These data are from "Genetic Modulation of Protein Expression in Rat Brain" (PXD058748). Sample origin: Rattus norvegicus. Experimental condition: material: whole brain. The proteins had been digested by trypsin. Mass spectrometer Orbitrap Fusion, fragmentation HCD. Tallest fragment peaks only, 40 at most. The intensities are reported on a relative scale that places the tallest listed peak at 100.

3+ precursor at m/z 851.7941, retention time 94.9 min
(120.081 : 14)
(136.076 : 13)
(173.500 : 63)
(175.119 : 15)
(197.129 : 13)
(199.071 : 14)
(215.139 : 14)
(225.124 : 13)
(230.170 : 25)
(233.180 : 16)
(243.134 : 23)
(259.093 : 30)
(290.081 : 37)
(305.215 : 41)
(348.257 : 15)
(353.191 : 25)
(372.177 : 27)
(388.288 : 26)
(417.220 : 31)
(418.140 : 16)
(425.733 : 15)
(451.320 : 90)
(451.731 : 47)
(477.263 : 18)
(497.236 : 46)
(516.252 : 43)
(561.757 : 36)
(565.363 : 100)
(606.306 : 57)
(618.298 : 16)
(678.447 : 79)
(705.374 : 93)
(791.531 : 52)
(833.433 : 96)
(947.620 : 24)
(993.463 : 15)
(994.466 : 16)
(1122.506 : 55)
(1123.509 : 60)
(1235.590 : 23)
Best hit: [TMTpro]-GDEVQC[Carbamidomethyl]EIEELGVIINK[TMTpro], probability 0.99
Explained intensity: 67%
Backbone bonds with an ion: 12 of 16
Protein match: Oxaloacetate tautomerase Fahd2a, mitochondrial (Fahd2a, B2RYW9)
Organism: Rattus norvegicus
Observed mass: 2552.360 Da
Annotation: int. EI-CO (215.139), int. EI-H2O (225.124), int. EI (243.134), int. EE (259.093), int. C[Carbamidomethyl]E (290.081), whole tag (305.215), int. EIE (372.177), int. QC[Carbamidomethyl]E (418.140), y1 (451.320), b2 (477.263), y2 (565.363), b3 (606.306), y3 (678.447), b4 (705.374), y4 (791.531), b5 (833.433), y6 (947.620), b6 (993.463), b6 iso1 (994.466), b7 (1122.506), b7 iso1 (1123.509), b8 (1235.590)